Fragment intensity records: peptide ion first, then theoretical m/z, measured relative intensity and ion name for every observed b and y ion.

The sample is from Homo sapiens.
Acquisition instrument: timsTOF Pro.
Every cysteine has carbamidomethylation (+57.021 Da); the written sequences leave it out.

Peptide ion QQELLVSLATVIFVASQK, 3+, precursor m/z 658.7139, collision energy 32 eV
386.167 792 b3
433.241 953 y4
612.335 999 b5
679.377 103 y6
711.404 356 b6
792.461 953 y7
798.436 264 b7
891.530 712 y8
982.557 253 b9
1063.615 976 y10
1182.673 103 b11

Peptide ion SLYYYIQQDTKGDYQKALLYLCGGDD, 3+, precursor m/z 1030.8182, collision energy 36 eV
363.115 757 y4
364.187 999 b3
523.145 980 y5
527.250 490 b4
636.229 395 y6
690.313 64 b5
799.293 299 y7
803.397 433 b6
958.957 560 y17++
1025.461 70 y9
1059.515 165 b8
1090.039 744 b18++
1144.529 420 y20++
1146.581 598 b19++
1282.602 566 y22++
1284.655 420 b21++